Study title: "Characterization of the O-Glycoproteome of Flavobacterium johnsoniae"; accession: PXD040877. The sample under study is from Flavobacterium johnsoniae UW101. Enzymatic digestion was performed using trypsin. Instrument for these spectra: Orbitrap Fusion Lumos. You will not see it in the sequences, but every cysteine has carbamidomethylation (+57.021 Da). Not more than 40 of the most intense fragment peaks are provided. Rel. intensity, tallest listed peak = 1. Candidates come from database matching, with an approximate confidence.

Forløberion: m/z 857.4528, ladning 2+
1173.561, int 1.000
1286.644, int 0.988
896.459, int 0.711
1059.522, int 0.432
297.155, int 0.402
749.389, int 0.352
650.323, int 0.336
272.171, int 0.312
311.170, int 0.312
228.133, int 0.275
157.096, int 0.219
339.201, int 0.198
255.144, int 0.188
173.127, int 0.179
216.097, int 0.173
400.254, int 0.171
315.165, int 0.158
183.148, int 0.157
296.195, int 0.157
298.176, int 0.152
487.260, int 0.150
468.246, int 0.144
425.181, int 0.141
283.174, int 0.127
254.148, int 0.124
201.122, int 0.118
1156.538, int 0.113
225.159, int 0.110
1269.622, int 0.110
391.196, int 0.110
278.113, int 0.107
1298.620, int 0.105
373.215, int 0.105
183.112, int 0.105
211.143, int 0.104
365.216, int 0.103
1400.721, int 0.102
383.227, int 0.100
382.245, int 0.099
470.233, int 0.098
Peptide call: VGASILNYFVYNTPR
Match probability: 90%
Precursor error: +1.4 ppm; Matched intensity: 75%; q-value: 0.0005; From protein: Metallophosphoesterase (Fjoh_1623, A5FJG5); Species: Flavobacterium johnsoniae; Neutral mass: 1712.891 Da
Matched peaks: {"272.171": "y2", "373.215": "y3", "487.260": "y4", "650.323": "y5", "749.389": "y6", "896.459": "y7", "1059.522": "y8", "1173.561": "y9", "1286.644": "y10", "157.096": "b2", "228.133": "b3", "315.165": "b4", "255.144": "y2-NH3", "470.233": "y4-NH3", "1156.538": "y9-NH3", "1269.622": "y10-NH3", "297.155": "b4-H2O", "173.127": "internal-SI-CO", "183.112": "internal-SI-H2O", "201.122": "internal-SI", "216.097": "internal-NT", "278.113": "internal-NY", "391.196": "internal-LNY", "425.181": "internal-NYF"}